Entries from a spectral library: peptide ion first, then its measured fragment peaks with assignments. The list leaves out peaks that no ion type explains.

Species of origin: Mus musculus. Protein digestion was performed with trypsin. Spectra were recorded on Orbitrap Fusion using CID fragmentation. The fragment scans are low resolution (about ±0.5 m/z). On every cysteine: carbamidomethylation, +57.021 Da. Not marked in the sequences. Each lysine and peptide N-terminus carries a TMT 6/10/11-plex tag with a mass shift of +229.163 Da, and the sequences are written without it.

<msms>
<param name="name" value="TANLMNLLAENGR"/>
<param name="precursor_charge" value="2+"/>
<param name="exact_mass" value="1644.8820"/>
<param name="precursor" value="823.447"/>
<moz>331.5 516.5 629.4 659.4 760.5 772.8 814.7 874.6 886.4 987.6 1017.5 1082.7 1100.7 1130.6 1171.8 1172.8 1244.8 1297.8 1300.9 1315.9 1317.0</moz>
<h>19.0 34.6 33.2 18.5 24.2 21.4 100.0 28.1 40.1 62.3 21.0 15.6 44.9 18.4 52.7 15.9 43.5 18.3 24.8 23.4 19.1</h>
<ion>"b1" "b3" "b4" "y6" "b5" "y7" "prec-H2O++" "b6" "y8" "b7" "y9" "b8-H2O" "b8" "y10" "b9" "b9 M+1" "y11" "y12-H2O" "b10" "y12" "y12 M+1"</ion>
</msms>
Assignment confidence: 0.99

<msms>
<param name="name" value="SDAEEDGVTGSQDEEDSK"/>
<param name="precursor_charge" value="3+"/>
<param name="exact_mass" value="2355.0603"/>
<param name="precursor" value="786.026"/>
<moz>376.5 463.5 503.2 516.9 540.4 558.3 560.5 567.3 578.5 583.9 587.0 612.3 630.4 632.5 639.4 654.0 663.0 694.6 707.5 752.0 761.5 816.5 825.6 836.5 876.5 881.0 890.0 933.5 938.5 947.6 951.5 982.0 991.0 1032.5 1033.5 1079.6 1115.6 1133.7 1166.6 1190.7 1205.7 1223.7 1277.6 1306.7 1324.7</moz>
<h>26.7 20.9 5.5 19.9 6.6 9.8 5.7 33.7 31.9 5.3 16.4 20.9 5.2 9.4 15.1 22.9 54.7 8.1 25.2 7.0 11.3 10.1 9.5 15.5 11.1 5.0 11.6 30.3 11.8 5.6 38.8 10.0 52.0 100.0 9.9 5.9 5.1 40.7 9.2 9.5 6.3 16.5 9.8 4.7 7.1</h>
<ion>"y1" "y2" "b3" "b8++" "y7++" "b9-H2O++" "y3-H2O" "b9++" "y3" "y8++" "b10-H2O++" "y9++" "b11-H2O++" "b4" "b11++" "y10-H2O++" "y10++" "b12-H2O++" "y4" "b13-H2O++" "b5" "b14-H2O++" "b14++" "y5" "b6" "b15-H2O++" "b15++" "b7" "b16-H2O++" "b16++" "y6" "b17-H2O++" "b17++" "b8" "b8 M+1" "y7" "b9-H2O" "b9" "y8" "b10" "y9-H2O" "y9" "b11" "y10-H2O" "y10"</ion>
</msms>
Assignment confidence: 0.99